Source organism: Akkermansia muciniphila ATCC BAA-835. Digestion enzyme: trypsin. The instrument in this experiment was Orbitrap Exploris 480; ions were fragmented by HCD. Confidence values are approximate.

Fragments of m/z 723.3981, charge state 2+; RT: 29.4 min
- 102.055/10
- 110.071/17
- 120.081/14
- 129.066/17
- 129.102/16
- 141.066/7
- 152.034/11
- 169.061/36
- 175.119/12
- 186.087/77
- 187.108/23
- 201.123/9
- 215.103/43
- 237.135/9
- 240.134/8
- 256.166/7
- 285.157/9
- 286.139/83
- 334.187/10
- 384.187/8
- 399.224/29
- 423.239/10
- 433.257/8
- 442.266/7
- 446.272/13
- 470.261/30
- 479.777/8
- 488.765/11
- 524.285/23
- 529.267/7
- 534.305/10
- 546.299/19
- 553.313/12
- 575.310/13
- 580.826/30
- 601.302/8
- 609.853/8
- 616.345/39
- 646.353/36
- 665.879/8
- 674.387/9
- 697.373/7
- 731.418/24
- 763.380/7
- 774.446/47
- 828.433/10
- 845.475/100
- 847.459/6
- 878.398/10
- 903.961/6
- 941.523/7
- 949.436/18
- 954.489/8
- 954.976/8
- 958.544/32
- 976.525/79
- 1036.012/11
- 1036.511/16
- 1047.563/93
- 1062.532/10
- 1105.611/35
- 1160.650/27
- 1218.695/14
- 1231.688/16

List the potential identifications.
- DVALAMAKAEGLTR (90%)

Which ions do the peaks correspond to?
y1: 175.119
y4: 446.272
y5: 575.310
y6: 646.353
y7: 774.446
y9: 976.525
y9++: 488.765
y10: 1047.563
y10++: 524.285
y11: 1160.650
y11++: 580.826
y12: 1231.688
y12++: 616.345
y13++: 665.879
b2: 215.103
b3: 286.139
b4: 399.224
b5: 470.261
b6: 601.302
b11++: 529.267
a2: 187.108
a5: 442.266
int ALA: 256.166
imm(E): 102.055
Apparently also in the isolation window: GQVTPVHVYTSGDEAELFLNGKSQGVR/4 at m/z 722.87, with b2 186.087, b3 285.157, y5 546.299, y7 731.418, y9 958.544, y10 1105.611, y11 1218.695